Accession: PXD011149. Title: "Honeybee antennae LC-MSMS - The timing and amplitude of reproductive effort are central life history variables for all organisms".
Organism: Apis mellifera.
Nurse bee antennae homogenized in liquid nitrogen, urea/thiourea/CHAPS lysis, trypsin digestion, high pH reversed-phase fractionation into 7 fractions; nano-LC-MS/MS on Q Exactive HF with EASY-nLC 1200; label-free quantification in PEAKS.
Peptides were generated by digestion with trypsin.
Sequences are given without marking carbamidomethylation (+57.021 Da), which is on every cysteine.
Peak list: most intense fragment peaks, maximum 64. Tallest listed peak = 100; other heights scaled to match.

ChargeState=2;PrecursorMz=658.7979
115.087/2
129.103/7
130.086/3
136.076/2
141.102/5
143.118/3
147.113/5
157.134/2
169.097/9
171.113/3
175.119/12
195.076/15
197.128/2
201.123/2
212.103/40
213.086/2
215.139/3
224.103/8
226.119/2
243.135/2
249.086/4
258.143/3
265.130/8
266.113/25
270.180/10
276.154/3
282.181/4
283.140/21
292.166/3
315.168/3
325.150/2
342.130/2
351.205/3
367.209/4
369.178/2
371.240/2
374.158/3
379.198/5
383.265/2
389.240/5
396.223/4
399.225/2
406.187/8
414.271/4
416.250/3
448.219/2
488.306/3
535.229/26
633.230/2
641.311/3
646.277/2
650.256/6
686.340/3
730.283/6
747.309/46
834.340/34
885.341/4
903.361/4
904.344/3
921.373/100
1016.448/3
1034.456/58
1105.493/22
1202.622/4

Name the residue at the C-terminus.
Arginine (R)

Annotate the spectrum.
921.373 → y8
1034.456 → y9
747.309 → y6
212.103 → b2
834.340 → y7
535.229 → y4
266.113 → b3-NH3
1105.493 → y10
283.140 → b3
195.076 → b2-NH3
175.119 → y1
169.097 → internal PA
406.187 → y3
265.130 → b3-H2O
650.256 → y5
730.283 → y6-NH3
379.198 → b4-NH3
141.102 → internal PA-CO
396.223 → b4
903.361 → y8-H2O
282.181 → internal PAL
374.158 → y6++
904.344 → y8-NH3
1016.448 → y9-H2O
342.130 → internal PDE
213.086 → internal PD
201.123 → internal LS
633.230 → y5-NH3

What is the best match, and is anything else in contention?
NPALSSPDECAR
Reliability: confident, 99%

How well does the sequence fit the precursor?
The deviation from the calculated m/z of 658.7986 is -1.1 ppm.

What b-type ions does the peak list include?
b2, b3 and b4.

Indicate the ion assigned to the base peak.
At m/z 921.373: y8, corresponding to the last 8 residues (SSPDECAR), charge 1+.